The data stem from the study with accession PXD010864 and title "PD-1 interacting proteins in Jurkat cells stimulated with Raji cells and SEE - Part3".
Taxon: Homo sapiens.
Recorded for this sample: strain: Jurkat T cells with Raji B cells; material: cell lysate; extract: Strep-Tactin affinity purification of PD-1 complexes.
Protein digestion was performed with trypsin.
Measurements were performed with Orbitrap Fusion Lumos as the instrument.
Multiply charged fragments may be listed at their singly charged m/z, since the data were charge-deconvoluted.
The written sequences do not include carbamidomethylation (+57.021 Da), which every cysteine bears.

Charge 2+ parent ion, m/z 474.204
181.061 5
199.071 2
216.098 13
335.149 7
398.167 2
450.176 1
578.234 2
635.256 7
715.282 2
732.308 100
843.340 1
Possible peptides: {"SQPGQDCR": "99%"}
Chemical formula: C35H58N14O15S
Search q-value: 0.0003
Protein: Programmed cell death protein 1 (PDCD1, Q15116)
Protein positions: 87-94
Organism: Homo sapiens
Annotated peaks:
ion	m/z
b2-NH3	199.071
b2	216.098
y2	335.149
int(PGQD)	398.167
y3	450.176
y4	578.234
y5	635.256
y6-NH3	715.282
y6	732.308
y7-NH3	843.340